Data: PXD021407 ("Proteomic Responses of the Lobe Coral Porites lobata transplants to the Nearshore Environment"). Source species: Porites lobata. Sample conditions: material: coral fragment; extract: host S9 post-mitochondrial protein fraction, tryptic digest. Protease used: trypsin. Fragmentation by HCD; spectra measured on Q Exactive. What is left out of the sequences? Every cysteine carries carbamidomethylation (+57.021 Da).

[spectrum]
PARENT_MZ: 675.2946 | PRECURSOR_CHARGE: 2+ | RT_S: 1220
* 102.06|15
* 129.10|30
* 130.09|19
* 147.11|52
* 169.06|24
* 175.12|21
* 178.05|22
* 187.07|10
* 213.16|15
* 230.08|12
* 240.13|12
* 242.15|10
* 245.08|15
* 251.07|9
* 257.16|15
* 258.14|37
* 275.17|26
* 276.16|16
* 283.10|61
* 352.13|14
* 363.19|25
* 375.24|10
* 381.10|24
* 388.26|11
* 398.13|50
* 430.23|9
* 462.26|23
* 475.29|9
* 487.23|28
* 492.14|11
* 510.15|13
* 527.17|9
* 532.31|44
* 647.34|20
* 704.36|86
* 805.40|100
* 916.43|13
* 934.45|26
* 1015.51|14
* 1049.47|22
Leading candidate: EGNDETGDGSLQK - 0.99
Modifications: none; Elemental formula: C52H84N16O26; Precursor mass error: +0.3 ppm; Backbone bonds with an ion: 11 of 12; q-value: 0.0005; Species: Porites lobata
Matched peaks:
102.06 a1+
129.10 y1-H2O+
130.09 y1-NH3+
147.11 y1+
169.06 b2-H2O+
187.07 b2+
230.08 int(ND)
242.15 int(LQ)
245.08 int(DE)
257.16 y2-H2O+
258.14 y2-NH3+
275.17 y2+
283.10 b3-H2O+
388.26 y3+
398.13 b4-H2O+
475.29 y4+
527.17 b5-H2O+
532.31 y5+
647.34 y6+
704.36 y7+
805.40 y8+
916.43 y9-H2O+
934.45 y9+
1049.47 y10+